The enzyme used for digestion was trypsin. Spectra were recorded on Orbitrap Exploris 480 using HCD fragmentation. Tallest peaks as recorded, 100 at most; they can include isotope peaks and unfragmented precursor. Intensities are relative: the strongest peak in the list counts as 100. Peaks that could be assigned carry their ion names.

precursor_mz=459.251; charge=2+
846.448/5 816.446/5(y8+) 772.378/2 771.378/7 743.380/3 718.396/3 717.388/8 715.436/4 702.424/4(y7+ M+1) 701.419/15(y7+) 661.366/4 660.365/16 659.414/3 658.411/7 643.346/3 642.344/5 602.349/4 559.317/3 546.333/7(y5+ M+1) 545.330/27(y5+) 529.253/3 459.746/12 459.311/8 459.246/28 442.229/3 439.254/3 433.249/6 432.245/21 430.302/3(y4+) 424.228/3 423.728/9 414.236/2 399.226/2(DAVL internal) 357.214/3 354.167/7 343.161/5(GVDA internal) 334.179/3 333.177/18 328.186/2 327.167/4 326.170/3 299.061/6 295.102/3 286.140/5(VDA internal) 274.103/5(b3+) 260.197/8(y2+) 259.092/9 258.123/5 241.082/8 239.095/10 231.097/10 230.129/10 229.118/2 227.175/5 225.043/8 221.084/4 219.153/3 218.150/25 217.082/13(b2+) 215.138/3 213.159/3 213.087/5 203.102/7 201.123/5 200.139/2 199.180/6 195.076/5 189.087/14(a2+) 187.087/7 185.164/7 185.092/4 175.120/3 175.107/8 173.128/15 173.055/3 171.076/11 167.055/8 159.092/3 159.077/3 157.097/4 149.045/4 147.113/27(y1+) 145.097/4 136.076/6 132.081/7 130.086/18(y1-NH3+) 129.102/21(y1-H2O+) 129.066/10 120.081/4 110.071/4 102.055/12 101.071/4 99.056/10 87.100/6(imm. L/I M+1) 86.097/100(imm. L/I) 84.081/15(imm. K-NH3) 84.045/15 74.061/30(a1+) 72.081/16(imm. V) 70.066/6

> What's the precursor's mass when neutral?
Neutral mass: 916.487 Da; formula: (m/z − 1.00728) × 2.

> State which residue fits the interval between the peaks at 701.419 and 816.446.
For a gap of 115.027, the match is aspartate (D), with residue mass 115.027.

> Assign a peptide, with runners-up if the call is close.
- TDGVDAVLK, probability 0.99

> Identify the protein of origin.
16S rRNA m(2)G 1207 methyltransferase (Pden_1755, A1B2V8), residues 104 to 112.

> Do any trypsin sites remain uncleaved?
No, none.